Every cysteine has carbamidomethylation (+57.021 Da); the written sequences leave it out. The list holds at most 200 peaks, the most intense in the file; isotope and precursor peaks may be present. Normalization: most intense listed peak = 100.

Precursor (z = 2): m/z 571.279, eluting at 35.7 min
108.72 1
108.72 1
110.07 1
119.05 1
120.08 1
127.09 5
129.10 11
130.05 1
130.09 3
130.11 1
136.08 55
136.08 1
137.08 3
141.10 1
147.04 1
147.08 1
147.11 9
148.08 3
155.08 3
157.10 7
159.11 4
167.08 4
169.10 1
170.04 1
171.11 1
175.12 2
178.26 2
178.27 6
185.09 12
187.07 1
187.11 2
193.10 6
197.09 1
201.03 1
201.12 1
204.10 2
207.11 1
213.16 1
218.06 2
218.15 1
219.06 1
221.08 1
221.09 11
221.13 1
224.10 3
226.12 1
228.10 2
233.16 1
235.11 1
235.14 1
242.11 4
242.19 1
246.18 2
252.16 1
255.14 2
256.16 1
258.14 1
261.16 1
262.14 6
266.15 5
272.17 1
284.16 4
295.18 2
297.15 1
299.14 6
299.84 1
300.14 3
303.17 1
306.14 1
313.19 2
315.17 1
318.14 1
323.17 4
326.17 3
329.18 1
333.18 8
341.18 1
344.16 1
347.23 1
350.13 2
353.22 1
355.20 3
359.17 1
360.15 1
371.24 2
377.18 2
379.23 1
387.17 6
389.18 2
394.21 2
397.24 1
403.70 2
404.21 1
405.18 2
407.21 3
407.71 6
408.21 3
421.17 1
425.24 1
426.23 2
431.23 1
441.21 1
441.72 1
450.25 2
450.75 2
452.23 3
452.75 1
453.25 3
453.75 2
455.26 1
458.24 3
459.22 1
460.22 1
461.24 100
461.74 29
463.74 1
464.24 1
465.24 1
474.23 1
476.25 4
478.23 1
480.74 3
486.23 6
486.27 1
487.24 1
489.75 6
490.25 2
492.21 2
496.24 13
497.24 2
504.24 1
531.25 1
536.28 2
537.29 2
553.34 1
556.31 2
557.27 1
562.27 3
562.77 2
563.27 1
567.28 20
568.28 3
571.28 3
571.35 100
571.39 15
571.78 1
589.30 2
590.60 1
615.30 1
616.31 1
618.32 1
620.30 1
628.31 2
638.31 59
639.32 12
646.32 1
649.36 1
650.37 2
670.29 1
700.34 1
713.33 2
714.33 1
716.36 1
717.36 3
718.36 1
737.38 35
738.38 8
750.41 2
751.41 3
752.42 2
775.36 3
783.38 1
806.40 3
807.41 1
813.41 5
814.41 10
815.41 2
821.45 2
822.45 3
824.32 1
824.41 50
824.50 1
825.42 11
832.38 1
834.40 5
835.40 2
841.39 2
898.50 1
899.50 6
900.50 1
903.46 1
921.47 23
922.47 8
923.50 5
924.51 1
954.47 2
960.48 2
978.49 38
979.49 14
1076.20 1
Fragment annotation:
ion	m/z
internal GP-28	127.09
y(1)-18	129.10
y(1)-17	130.09
y(1)-18 iso1	130.11
imm(Y)	136.08
imm(Y) iso1	137.08
y(1)	147.11
internal GP	155.08
internal PS-28	157.10
internal SV-28	159.11
internal PS-18	167.08
internal SV-18	169.10
internal VA	171.11
internal PS	185.09
internal AD	187.07
internal SV	187.11
a(2)	193.10
internal AY-28	207.11
b(2)	221.09
internal GPS-18	224.10
internal AY	235.11
internal GPS	242.11
internal SVA	258.14
y(2)	262.14
internal PSV-18	266.15
internal PSV	284.16
internal AAY	306.14
y(3)-18	315.17
b(3)	318.14
internal SVAA	329.18
y(3)	333.18
internal GPSV	341.18
internal YAD	350.13
internal PSVA	355.20
a(4)	377.18
b(4)-18	387.17
y(8)-18^2	403.70
y(8)-18^2 iso1	404.21
b(4)	405.18
internal AYAD	421.17
internal PSVAA	426.23
y(9)-18^2	452.23
y(9)^2	461.24
y(9)^2 iso1	461.74
a(5)	476.25
y(4)-18	478.23
y(10)-18^2	480.74
b(5)-18	486.23
b(5)-18 iso1	487.24
y(10)^2	489.75
y(10)^2 iso1	490.25
y(4)	496.24
y(4) iso1	497.24
b(5)	504.24
b(6)-18	557.27
precursor-18^2	562.27
precursor-18^2 iso1	562.77
precursor-18^2 iso2	563.27
y(5)	567.28
y(5) iso1	568.28
internal PSVAAY	589.30
a(7)	618.32
y(6)-18	620.30
b(7)-18	628.31
y(6)	638.31
y(6) iso1	639.32
b(7)	646.32
y(7)	737.38
y(7) iso1	738.38
y(8)-18	806.40
y(8)-18 iso1	807.41
y(8)	824.41
y(8) iso1	825.42
y(9)-18	903.46
y(9)	921.47
y(9) iso1	922.47
y(10)-18	960.48
y(10)	978.49
y(10) iso1	979.49
Assignment: YGPSVAAYADK - confident
Mods: none
Chemical formula: C52H76N12O17
Monoisotopic mass: 1140.5451 Da
Backbone bonds with an ion: 10 of 10
Residues whose order the peaks leave open: none

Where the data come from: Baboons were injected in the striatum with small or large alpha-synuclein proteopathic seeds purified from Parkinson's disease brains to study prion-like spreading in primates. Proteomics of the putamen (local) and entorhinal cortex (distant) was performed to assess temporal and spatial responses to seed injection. Sample conditions: organism: Papio (baboon). For digestion, trypsin was used. The peptide ions were fragmented by HCD; the mass spectrometer was Orbitrap Fusion Lumos.